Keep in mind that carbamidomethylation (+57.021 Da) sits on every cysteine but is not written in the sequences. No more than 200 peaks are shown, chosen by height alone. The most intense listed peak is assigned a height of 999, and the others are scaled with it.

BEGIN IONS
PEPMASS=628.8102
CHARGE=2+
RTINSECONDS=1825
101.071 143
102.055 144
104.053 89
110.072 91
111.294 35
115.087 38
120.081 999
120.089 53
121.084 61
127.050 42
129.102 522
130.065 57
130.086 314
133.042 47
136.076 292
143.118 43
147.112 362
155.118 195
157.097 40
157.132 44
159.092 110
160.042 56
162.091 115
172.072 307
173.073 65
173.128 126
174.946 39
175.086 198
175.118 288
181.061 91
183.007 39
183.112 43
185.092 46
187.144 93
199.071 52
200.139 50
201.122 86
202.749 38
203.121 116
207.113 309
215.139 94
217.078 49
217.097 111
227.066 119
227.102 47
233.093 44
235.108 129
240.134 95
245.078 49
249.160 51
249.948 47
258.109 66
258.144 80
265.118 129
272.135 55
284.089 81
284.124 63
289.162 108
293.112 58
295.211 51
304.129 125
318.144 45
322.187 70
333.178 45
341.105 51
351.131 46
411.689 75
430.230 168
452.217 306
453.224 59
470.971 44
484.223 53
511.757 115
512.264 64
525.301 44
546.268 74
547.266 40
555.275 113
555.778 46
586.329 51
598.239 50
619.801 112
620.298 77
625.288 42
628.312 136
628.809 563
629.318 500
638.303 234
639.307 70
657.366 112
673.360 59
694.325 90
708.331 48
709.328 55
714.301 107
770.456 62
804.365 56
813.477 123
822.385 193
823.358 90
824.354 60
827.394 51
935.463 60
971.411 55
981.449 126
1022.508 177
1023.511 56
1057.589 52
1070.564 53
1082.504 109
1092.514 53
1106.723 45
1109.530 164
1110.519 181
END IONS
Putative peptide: FSSLQELPGEK with a sodium ion in place of a proton (+21.982 Da); the site is not settled
How sure: 90%
Measured neutral mass: 1255.606 Da
What each peak is: Q immonium (101.071); E immonium (102.055); F immonium (120.081); F immonium 13C (121.084); y1-H2O (129.102); y1-NH3 (130.086); y1 (147.112); a2 (207.113); b2-H2O (217.097); b2 (235.108); y2-H2O (258.144); internal PGE (284.124); b3-H2O (304.129); y3 (333.178); y4 (430.230); y9^2 (511.757); y5-H2O (525.301); y10-H2O^2 (546.268); y10^2 (555.275); y10^2 13C (555.778); parent-H2O^2 (619.801); parent-H2O^2 13C (620.298); parent^2 (628.809); y6 (694.325); b6 (714.301); y7 (822.385); b7 (827.394); y8 (935.463); b9 (981.449); y9 (1022.508); y9 13C (1023.511); a10 (1082.504); b10-H2O (1092.514); y10 (1109.530); b10 (1110.519)

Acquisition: The sample was sourced from Salmo salar. Experimental condition: material: blood serum. Protein cleavage by trypsin. Instrument = Q Exactive; fragmentation = HCD.